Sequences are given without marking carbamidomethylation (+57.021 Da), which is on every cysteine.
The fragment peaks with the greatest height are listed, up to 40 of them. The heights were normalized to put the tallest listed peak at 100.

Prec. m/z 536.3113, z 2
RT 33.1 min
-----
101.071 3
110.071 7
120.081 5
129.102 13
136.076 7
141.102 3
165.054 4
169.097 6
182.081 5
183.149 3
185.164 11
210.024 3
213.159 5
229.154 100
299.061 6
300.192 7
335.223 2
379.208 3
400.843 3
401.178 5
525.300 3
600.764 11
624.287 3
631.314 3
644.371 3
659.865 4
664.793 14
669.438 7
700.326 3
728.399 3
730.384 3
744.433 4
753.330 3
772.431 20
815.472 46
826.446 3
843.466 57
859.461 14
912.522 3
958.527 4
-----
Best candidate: IVSRSTQAPL (near certain, 99%)
Theoretical neutral mass: 1070.6084 Da; Error: -0.3 ppm; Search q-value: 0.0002; Organism: Homo sapiens; Precursor neutral mass: 1070.608 Da; Residues the ladder does not order: R4-T6, P9-L10
Identified fragments: 229.154 y2+, 843.466 b8+, 815.472 a8+, 772.431 b7+, 859.461 y8+, 185.164 a2+, 300.192 b3+, 169.097 int(AP), 213.159 b2+, 744.433 a7+, 958.527 y9+, 644.371 b6+, 141.102 int(AP-CO), 101.071 Q immonium, 826.446 b8-NH3+

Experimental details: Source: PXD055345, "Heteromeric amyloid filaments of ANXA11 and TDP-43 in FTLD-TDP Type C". Organism(s): Homo sapiens. Sample conditions: material: prefrontal cortex, sarkosyl-insoluble filament extract; clinical group: FTLD-TDP type C; extract: sarkosyl-insoluble, chymotrypsin digest; fraction: 2. Protease used: chymotrypsin. Mass spectrometer: Q Exactive Plus. Fragmentation method: HCD.